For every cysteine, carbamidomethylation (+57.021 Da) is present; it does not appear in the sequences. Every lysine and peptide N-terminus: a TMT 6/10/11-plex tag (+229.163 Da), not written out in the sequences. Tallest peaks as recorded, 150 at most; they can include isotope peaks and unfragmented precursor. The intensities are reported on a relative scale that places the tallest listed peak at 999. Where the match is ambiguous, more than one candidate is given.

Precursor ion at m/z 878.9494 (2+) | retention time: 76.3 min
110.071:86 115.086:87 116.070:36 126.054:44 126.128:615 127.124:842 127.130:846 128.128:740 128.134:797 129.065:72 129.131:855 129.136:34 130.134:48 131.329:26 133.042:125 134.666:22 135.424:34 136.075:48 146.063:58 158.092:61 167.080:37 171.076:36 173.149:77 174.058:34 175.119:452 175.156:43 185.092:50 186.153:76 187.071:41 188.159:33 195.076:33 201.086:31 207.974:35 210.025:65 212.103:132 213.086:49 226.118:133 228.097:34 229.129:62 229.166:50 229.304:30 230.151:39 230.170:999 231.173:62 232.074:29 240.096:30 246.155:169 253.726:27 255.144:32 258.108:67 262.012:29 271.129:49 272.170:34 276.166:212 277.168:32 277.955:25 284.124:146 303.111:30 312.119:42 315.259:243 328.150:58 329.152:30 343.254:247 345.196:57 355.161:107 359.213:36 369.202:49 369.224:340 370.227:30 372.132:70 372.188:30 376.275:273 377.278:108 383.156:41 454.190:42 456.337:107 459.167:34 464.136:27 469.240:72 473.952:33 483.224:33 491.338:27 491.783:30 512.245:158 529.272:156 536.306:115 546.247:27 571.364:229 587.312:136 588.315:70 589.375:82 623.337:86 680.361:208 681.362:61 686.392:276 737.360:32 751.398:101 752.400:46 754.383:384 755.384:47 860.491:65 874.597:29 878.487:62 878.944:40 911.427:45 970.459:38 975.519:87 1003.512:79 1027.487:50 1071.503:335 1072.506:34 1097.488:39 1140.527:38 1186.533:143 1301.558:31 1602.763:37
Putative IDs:
1. ILDN(+0.98)TSEPQPGEAR	0.99
Molecular formula: C71[13C]4H122N19[15N]O28; Precursor error: +0.0 ppm; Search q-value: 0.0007; Precursor neutral mass: 1755.884 Da; Order taken from the database: S6-E7, P8-Q9, P10-E12
Annotation: tag reporter (126.13); tag reporter (127.12); tag reporter (127.13); tag reporter (128.13); tag reporter (128.13); tag reporter (129.13); tag reporter (129.14); tag reporter (130.13); y1-NH3 (158.09); y1 (175.12); y2-NH3 (229.13); intact tag (230.17); intact tag+i (231.17); internal GEA-H2O (240.10); y2 (246.16); internal GEA (258.11); internal PGE (284.12); a1 (315.26); b1 (343.25); internal EPQ (355.16); b2 (456.34); y5-NH3 (512.25); y5 (529.27); b3 (571.36); b4 (686.39); y7-NH3 (737.36); y7 (754.38); y7+i (755.38); p^2 (878.94); y9 (970.46); a7 (975.52); b7 (1003.51); y10 (1071.50); y10+i (1072.51); y11 (1186.53); y12 (1301.56)

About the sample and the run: The sample was prepared from Homo sapiens. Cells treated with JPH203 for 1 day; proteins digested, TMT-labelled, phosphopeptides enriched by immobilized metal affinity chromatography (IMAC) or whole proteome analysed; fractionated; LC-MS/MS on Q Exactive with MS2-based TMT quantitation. Sample details: strain: KKU-055; material: biliary tract cancer cells; extract: whole proteome. The protein sample was treated with trypsin for digestion. Mass spectrometer used: Q Exactive.